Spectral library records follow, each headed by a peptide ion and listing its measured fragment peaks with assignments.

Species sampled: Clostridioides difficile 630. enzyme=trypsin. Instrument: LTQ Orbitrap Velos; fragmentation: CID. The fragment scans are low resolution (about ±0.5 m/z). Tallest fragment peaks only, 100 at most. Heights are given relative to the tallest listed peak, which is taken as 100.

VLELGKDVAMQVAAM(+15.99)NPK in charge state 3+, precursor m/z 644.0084
213.17[4] "b(2)"
244.20[4] "y(2)"
260.10[4]
324.33[3]
341.18[3] "y(3)-NH3"
342.22[6] "b(3)"
358.24[5] "y(3)"
373.77[3]
404.24[3]
428.54[7]
429.38[5]
437.62[6]
438.30[3]
441.27[2]
455.28[8] "b(4)"
503.24[7] "y(9) 2+"
503.92[3]
505.21[13] "y(4)"
506.23[3] "y(4) M+1"
512.42[4] "b(5)"
513.31[3]
527.46[5]
528.65[9] "b(10) 2+"
529.44[7]
536.44[5]
537.53[8]
541.47[4]
543.43[3]
545.30[3]
576.34[52] "y(5)"
577.38[13] "y(5) M+1"
578.66[6]
579.47[4]
582.66[5]
583.37[68]
584.38[16]
585.70[4]
593.01[100] "b(11) 2+"
593.97[7]
607.02[3]
611.28[3]
612.48[6]
613.61[3]
619.66[4]
622.86[20]
625.27[3]
626.31[11]
627.41[3]
628.59[24]
629.59[4]
630.33[3] "y(6)-NH3"
631.82[2]
632.57[3]
633.65[10] "b(12)-H2O 2+"
634.91[38]
636.02[3]
663.71[6]
669.08[3]
678.06[51] "b(13) 2+"
709.75[3]
713.54[18] "b(14) 2+"
715.44[3]
729.51[4]
730.42[6]
737.44[2] "b(7)-H2O"
738.51[20] "y(14) 2+"
739.53[3]
740.50[4]
746.41[41] "y(7)"
747.44[13] "y(7) M+1"
755.48[3] "b(7)"
774.64[3]
787.05[15] "b(15) 2+"
794.02[2]
795.15[13] "y(15) 2+"
826.46[3]
827.59[2]
829.57[6]
830.54[4]
831.51[3]
835.38[2]
843.70[6]
844.45[8]
851.21[8]
853.44[3]
854.50[10] "b(8)"
855.55[5] "b(8) M+1"
859.65[28] "y(16) 2+"
860.54[3]
874.47[9] "y(8)"
875.48[4] "y(8) M+1"
925.55[19] "b(9)"
926.53[9] "b(9) M+1"
942.61[3]
1027.62[2]
1056.60[12] "b(10)"
1057.70[6] "b(10) M+1"
1071.73[3]
1184.76[11] "b(11)"
1185.78[5] "b(11) M+1"
Certainty: 0.99

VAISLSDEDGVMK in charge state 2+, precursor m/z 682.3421
270.22[4]
278.21[6] "y(2)"
284.23[4] "b(3)"
338.22[13]
339.33[5]
353.25[11] "b(4)-H2O"
371.28[9] "b(4)"
375.30[4]
422.40[3]
433.32[4]
434.33[5] "y(4)"
454.38[3]
456.39[4] "a(5)"
466.24[6]
482.45[3]
484.38[12] "b(5)"
501.62[13]
502.47[5]
505.37[4]
533.35[5]
547.43[7]
549.38[6] "y(5)"
553.44[5] "b(6)-H2O"
554.32[4]
565.55[9]
566.54[5]
571.43[4] "b(6)"
572.37[5]
573.44[4]
574.53[5]
588.34[6]
597.35[43] "y(11) 2+"
599.31[4]
605.50[4]
608.62[5]
609.60[4]
611.44[4]
615.46[3]
617.48[5]
618.60[5]
622.65[4]
623.69[9]
624.44[5]
625.42[5]
628.16[4]
632.06[3]
638.50[5]
640.41[4]
645.44[4]
649.67[6]
650.51[4]
654.56[5]
659.10[8]
660.37[13] "y(6)-H2O"
663.57[26]
664.50[28]
665.43[15]
668.66[4]
669.62[4]
670.57[10]
672.68[100]
673.49[50]
745.50[10]
746.56[7]
752.45[7]
791.40[10]
792.59[5]
793.47[23] "y(7)"
794.50[4] "y(7) M+1"
803.55[5]
804.48[4]
805.64[4]
857.66[3]
880.40[90] "y(8)"
881.47[28] "y(8) M+1"
882.50[9]
891.92[3]
918.63[5]
919.55[11]
920.55[8]
927.68[4]
930.42[5]
980.59[13]
981.56[7]
993.56[23] "y(9)"
1001.64[8]
1002.66[11]
1003.67[5]
1033.66[8]
1034.64[11]
1062.62[4] "y(10)-H2O"
1080.63[53] "y(10)"
1081.59[8] "y(10) M+1"
1086.64[10] "b(11)"
1093.65[5]
1117.56[5]
1131.74[3]
1132.77[5]
1193.68[10] "y(11)"
1217.68[6] "b(12)"
Certainty: 0.99

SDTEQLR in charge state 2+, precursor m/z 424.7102
157.06[2] "y(1)-H2O"
175.09[4]
203.02[5] "b(2)"
283.19[2]
288.19[3] "y(2)"
294.17[3]
295.18[1]
304.12[2] "b(3)"
314.71[4] "y(5)-H2O 2+"
323.69[5] "y(5) 2+"
396.36[1]
397.30[1]
405.62[1]
406.45[10]
407.24[5]
415.72[100] "precursor-H2O 2+"
545.35[5] "y(4)"
561.19[2] "b(5)"
615.41[1]
646.40[20] "y(5)"
656.41[1]
674.34[2] "b(6)"
Certainty: 0.98

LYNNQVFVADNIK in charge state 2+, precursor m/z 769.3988
255.11[12]
272.11[6]
357.17[6] "y(3)-NH3"
367.15[29]
368.19[8]
374.25[7]
385.19[7]
480.27[5]
489.29[26] "y(4)"
505.28[6] "b(4)"
560.33[57] "y(5)"
561.36[11] "y(5) M+1"
599.31[6]
616.33[17] "b(5)-NH3"
622.63[8]
631.58[23] "y(11) 2+"
633.27[21] "b(5)"
634.37[6] "b(5) M+1"
659.38[40] "y(6)"
660.45[12] "y(6) M+1"
687.48[6]
695.51[5]
698.36[17]
699.41[7]
704.49[6]
705.41[8]
706.39[6]
707.46[6]
711.26[11]
712.22[12]
713.01[20] "y(12) 2+"
714.42[5] "b(6)-H2O"
715.42[30]
716.46[12]
718.59[6]
724.52[5]
725.47[43]
726.49[17]
727.47[5]
729.21[6]
731.47[6]
732.42[29] "b(6)"
733.46[12] "b(6) M+1"
737.14[15]
738.20[13]
739.23[14]
740.26[6]
741.20[5]
742.52[12]
743.63[7]
746.31[6]
747.25[17]
748.20[17]
749.27[8]
750.54[7]
751.54[63]
752.47[31]
753.50[5]
754.46[9]
755.47[9]
757.44[13]
758.08[7]
759.72[10]
760.67[35] "precursor-H2O 2+"
761.47[5]
806.49[100] "y(7)"
807.47[34] "y(7) M+1"
845.45[7]
862.45[14] "b(7)-NH3"
863.48[7] "b(7)-NH3 M+1"
879.53[9] "b(7)"
880.48[4] "b(7) M+1"
889.64[6]
905.54[58] "y(8)"
906.55[25] "y(8) M+1"
943.68[5]
944.56[9]
945.61[6]
947.06[14]
961.50[22] "b(8)-NH3"
962.53[9] "b(8)-NH3 M+1"
974.75[6]
978.53[14] "b(8)"
979.62[8] "b(8) M+1"
1011.68[14]
1032.03[9]
1032.87[14]
1033.63[19] "y(9)"
1034.62[10] "y(9) M+1"
1049.61[10] "b(9)"
1050.61[6] "b(9) M+1"
1066.73[6]
1067.76[7]
1068.61[7]
1147.73[18] "y(10)"
1148.63[9] "y(10) M+1"
1164.59[7] "b(10)"
1261.68[19] "y(11)"
1262.66[11] "y(11) M+1"
1391.67[6] "b(12)"
Certainty: 0.90

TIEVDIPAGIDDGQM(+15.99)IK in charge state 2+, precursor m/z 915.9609
326.08[1]
344.16[2] "b(3)"
411.20[1]
425.22[1]
429.27[1]
441.19[1]
443.24[2] "b(4)"
457.27[2]
522.31[1]
539.67[1]
540.29[7] "b(5)-H2O"
541.27[1] "b(5)-H2O M+1"
554.25[2]
558.28[5] "b(5)"
559.26[1] "b(5) M+1"
572.31[2]
580.66[2]
592.47[2]
626.42[1]
635.40[2]
637.53[2]
643.48[2]
653.38[12] "b(6)-H2O"
654.34[2] "b(6)-H2O M+1"
670.72[1]
671.41[11] "b(6)"
672.46[1] "b(6) M+1"
707.34[2]
744.46[1]
767.48[1]
768.51[1]
786.55[1]
808.90[2] "y(15) 2+"
809.63[1]
811.51[1]
821.62[1]
822.47[7] "y(7)"
823.46[1] "y(7) M+1"
839.55[1]
844.49[1]
871.61[2]
872.57[1]
875.55[1]
878.57[1]
879.49[1]
880.58[2]
883.72[1]
884.72[2]
893.74[2]
894.79[1]
897.56[10]
898.51[7]
899.57[2]
903.84[1]
906.60[3]
935.52[1]
991.49[1]
992.53[7] "y(9)"
993.60[2] "y(9) M+1"
1009.62[4] "b(10)"
1063.69[2] "y(10)"
1064.64[1] "y(10) M+1"
1096.69[2] "a(11)"
1142.61[3] "y(11)-H2O"
1143.65[1]
1160.65[100] "y(11)"
1161.60[30] "y(11) M+1"
1162.39[1]
1273.70[5] "y(12)"
1274.69[2] "y(12) M+1"
1388.73[8] "y(13)"
1389.88[2] "y(13) M+1"
1487.94[2] "y(14)"
1488.80[1] "y(14) M+1"
1684.90[1]
1685.95[1]
Certainty: 0.99